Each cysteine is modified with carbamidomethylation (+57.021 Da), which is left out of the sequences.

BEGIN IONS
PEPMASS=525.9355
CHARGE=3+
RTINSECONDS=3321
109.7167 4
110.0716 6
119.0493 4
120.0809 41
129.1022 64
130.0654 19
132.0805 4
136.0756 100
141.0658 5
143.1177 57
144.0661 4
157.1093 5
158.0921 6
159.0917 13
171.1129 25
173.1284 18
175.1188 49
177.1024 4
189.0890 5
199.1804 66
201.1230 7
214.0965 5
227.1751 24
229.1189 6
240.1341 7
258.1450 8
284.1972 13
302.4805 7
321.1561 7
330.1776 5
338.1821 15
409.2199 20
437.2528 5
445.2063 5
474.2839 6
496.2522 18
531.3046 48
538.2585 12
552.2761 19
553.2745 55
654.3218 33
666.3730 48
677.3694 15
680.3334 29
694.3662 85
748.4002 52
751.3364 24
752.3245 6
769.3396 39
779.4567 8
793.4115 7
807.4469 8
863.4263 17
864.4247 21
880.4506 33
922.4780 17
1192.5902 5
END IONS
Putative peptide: RLGFGYLDTGSAYR (confident)
PTMs: none
Chemical formula: C71H106N20O21
Explained intensity: 58%
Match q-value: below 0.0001
Neutral mass: 1574.785 Da
Residues the ladder does not order: R1-F4
Assigned peaks: y1 +R (175.12); y2 +Y (338.18); y3 +A (409.22); y4 +S (496.25); y5 +G (553.27); y6 +T (654.32); b4 (474.28); b5 +G (531.30); b6 +Y (694.37); b7 +L (807.45); b8 +D (922.48); y1-H2O (157.11); y1-NH3 (158.09); y2-NH3 (321.16); y7-H2O (751.34); y7-NH3 (752.32); y8-H2O (864.42); a6 (666.37); a7 (779.46); int(LG-CO) (143.12); int(LG) (171.11); int(LD-CO) (201.12); int(LD) (229.12); immonium F (120.08); immonium Y (136.08)

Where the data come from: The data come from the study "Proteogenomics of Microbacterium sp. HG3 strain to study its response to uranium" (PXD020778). Species: Microbacterium sp. Sample conditions: strain: HG3. The digesting enzyme was trypsin. Analysis was carried out on Q Exactive HF.